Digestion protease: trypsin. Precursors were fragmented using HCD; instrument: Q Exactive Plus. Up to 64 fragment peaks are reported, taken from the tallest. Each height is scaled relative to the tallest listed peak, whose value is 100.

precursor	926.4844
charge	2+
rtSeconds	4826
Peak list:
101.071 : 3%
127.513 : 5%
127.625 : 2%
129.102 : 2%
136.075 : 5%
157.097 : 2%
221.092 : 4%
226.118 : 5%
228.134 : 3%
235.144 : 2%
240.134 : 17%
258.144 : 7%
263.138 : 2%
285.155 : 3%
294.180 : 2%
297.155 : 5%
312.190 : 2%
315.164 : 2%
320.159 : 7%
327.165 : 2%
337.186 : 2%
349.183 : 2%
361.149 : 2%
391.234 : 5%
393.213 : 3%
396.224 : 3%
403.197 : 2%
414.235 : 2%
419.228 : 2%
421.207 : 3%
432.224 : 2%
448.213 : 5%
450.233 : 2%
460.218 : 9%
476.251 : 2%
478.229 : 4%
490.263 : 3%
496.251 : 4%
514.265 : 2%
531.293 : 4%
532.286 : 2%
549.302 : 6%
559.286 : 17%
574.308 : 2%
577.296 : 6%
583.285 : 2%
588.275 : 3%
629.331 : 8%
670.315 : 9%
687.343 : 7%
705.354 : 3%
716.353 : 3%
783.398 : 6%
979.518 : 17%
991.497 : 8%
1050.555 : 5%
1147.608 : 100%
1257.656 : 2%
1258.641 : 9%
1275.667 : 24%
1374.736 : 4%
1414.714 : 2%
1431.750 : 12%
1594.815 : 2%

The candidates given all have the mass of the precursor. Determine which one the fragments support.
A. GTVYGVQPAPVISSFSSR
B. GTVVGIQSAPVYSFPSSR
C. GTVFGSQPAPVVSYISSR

Answer: A
Compare the matched b and y ions: 19 for A, 4 for B and 3 for C.

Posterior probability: 0.98
Peak identities: 1147.608 y_11, 1275.667 y_12, 240.134 b_3-H2O, 979.518 y_9, 559.286 b_6-H2O, 1431.750 y_14, 460.218 b_5-H2O, 670.315 y_6, 1258.641 y_12-NH3, 629.331 y_12-H2O^2, 258.144 b_3, 687.343 b_7-H2O, 320.159 int. VYG, 577.296 b_6, 783.398 y_7, 549.302 a_6, 1050.555 y_10, 136.075 immonium Y, 226.118 int. QP, 297.155 int. QPA, 478.229 b_5, 1374.736 y_13, 496.251 y_4, 221.092 int. YG, 490.263 y_9^2, 396.224 int. VQPA, 228.134 int. VQ, 393.213 a_4, 101.071 immonium Q, 705.354 b_7, 285.155 int. GVQ, 421.207 b_4, 450.233 a_5, 583.285 y_5, 1257.656 y_12-H2O, 349.183 y_3, 403.197 b_4-H2O, 263.138 int. VY, 419.228 int. VYGV, 129.102 int. GV-CO, 157.097 int. GV, 1594.815 y_15, 574.308 y_11^2, 235.144 int. VY-CO